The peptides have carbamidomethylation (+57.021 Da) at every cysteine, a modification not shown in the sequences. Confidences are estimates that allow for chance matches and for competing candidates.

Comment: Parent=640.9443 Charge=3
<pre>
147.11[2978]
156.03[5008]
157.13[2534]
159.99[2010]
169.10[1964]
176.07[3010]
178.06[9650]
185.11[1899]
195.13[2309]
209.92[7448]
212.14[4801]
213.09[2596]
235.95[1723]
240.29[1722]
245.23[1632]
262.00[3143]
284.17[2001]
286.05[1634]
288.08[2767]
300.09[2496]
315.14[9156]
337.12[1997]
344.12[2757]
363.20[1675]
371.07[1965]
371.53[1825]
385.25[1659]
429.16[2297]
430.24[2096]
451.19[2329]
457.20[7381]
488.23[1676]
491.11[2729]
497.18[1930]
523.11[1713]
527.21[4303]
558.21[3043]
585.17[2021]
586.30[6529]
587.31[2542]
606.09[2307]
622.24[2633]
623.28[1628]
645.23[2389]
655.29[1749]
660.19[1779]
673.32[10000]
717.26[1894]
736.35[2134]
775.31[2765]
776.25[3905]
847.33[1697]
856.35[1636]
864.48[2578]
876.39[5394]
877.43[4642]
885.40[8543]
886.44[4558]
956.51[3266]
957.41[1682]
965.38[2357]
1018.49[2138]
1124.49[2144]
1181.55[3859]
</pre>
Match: RSNVESPDATEEDFTSH
Assignment confidence: 0.99
Modifications: none
Formula: C78H117N23O34
Precursor error: -1.2 ppm
Peptide ends: one end was not made by the enzyme
Stretches of unproven order: R1-V4, P7-D8, T10-E12, T15-S16
Peak assignments:
mz,ion
156.03,y1
337.12,b6(2+)
344.12,y3
457.20,b4
491.11,y4
586.30,b5
587.31,b5 M+1
606.09,y5
655.29,b6-H2O
673.32,b6
717.26,y6-H2O
885.40,b8
886.44,b8 M+1
956.51,b9
957.41,b9 M+1
965.38,y8

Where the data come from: Protein digestion was performed with trypsin. Fragmentation = HCD. Fragment m/z values are accurate only to about 0.5.